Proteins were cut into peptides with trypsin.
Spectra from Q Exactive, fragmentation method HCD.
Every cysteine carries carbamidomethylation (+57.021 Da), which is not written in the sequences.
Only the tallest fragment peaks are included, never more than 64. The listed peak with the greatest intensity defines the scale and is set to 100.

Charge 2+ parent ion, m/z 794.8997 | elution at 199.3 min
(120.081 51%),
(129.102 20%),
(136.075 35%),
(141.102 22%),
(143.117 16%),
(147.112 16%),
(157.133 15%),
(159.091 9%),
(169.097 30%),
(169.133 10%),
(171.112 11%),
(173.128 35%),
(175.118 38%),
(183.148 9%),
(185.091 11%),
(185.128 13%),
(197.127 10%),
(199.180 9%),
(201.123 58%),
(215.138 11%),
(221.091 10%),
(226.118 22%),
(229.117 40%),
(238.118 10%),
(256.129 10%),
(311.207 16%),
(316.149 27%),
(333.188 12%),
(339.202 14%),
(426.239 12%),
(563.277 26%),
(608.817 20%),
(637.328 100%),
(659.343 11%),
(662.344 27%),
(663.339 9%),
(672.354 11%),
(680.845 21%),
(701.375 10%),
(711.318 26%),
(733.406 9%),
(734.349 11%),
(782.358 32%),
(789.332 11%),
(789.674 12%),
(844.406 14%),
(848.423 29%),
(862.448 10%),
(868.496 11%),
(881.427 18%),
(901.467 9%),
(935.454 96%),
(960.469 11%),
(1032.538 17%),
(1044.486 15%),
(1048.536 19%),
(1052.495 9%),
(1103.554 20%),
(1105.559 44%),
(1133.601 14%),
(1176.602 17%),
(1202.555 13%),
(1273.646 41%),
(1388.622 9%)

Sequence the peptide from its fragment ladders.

The 2+ precursor at m/z 794.8997 corresponds to a neutral mass of 1587.785 Da.

The y ions, taken from the C-terminus, build up from water plus a proton (19.018):
y1 175.118: +156.100 = R
y3 333.188: +158.070 = tentatively A + S, or G + T, order unknown
y5 563.277: +230.089 = tentatively E + T, or M + V, order unknown
y6 662.344: +99.067 = V
y7 848.423: +186.079 = W
y8 935.454: +87.031 = S
y9 1048.536: +113.082 = L/I
y10 1105.559: +57.023 = G
y11 1176.602: +71.043 = A
y12 1273.646: +97.044 = P
End of the y ladder to MH+: 315.15 = an unresolved gap

b ladder, read from the N-terminal end, beginning with a proton (1.007):
b2 229.117: +228.110 = tentatively D + L/I, or E + V, or M + P, order unknown
b3 316.149: +87.032 = S

Partial sequence: <gap 228.110>SPAGLSWV<gap 230.089><gap 158.070>R. Leu and Ile weigh the same, so both are written L.

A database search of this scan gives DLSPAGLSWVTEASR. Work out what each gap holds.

228.110 = DL (calculated 228.111)
230.089 = TE (calculated 230.090)
158.070 = AS (calculated 158.069)
Total: 1587.789 Da calculated, 1587.785 Da from the precursor.

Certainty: 99%
Annotated peaks: y1 = 175.118, y3 = 333.188, y5 = 563.277, y6 = 662.344, y7 = 848.423, y8 = 935.454, y9 = 1048.536, y10 = 1105.559, y11 = 1176.602, y12 = 1273.646, y12++ = 637.328, y13++ = 680.845, b2 = 229.117, b3 = 316.149, a2 = 201.123, int. PA-CO = 141.102, int. GL-CO = 143.117, int. PA = 169.097, int. GL = 171.112, int. SP = 185.091, int. PAG = 226.118, int. SPA-H2O = 238.118, int. SPA = 256.129, int. PAGL = 339.202, W immonium = 159.091